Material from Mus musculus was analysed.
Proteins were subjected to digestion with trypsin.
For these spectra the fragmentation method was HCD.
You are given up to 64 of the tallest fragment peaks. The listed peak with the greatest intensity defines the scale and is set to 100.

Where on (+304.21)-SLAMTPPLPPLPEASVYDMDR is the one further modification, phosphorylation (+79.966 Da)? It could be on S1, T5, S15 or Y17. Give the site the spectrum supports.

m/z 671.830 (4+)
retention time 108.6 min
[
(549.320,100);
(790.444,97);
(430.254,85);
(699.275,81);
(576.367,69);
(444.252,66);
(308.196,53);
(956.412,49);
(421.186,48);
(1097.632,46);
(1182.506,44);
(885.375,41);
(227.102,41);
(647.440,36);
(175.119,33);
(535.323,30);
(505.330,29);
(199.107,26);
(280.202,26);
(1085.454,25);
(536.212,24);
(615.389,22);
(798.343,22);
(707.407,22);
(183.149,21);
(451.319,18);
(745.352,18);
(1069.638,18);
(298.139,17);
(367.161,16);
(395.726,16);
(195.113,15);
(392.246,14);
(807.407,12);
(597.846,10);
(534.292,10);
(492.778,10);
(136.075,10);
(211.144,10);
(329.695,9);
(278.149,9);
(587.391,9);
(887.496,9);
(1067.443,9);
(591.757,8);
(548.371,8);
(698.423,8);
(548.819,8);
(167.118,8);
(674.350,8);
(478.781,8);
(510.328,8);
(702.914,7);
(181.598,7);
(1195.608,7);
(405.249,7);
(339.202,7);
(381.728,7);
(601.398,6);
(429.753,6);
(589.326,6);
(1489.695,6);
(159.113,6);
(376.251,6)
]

For b2 at 505.330, b3 at 576.367 and b4 at 707.407, T5 gives a match and placement on S1 gives none. Supporting ion data: y7 at 885.375, y8 at 956.412 and y10 at 1182.506. Fit: T5, not S15. Evidence: y5 at 699.275, y8 at 956.412 and y10 at 1182.506. Fits T5. Does not fit Y17. The modification sits at T5, so the peptide is (+304.21)-SLAMT(+79.97)PPLPPLPEASVYDMDR.

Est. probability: 99%
Fragment matches: 136.075 [imm(Y)], 167.118 [int. PP-28], 175.119 [y1], 183.149 [int. PL-28], 195.113 [int. PP], 199.107 [int. PE-28], 211.144 [int. PL], 227.102 [int. PE], 298.139 [int. PEA], 308.196 [int. PPL], 392.246 [b1], 405.249 [int. PPLP], 421.186 [y3], 505.330 [b2], 534.292 [int. PPLPE], 536.212 [y4], 548.371 [a3], 576.367 [b3], 591.757 [y10^2+], 615.389 [int. PPLPPL], 699.275 [y5], 707.407 [b4], 745.352 [y13^2+], 790.444 [b5-98], 798.343 [y6], 885.375 [y7], 887.496 [b6-98], 956.412 [y8], 1067.443 [y9-18], 1085.454 [y9], 1097.632 [b8-98], 1182.506 [y10], 1195.608 [b8], 1489.695 [y13]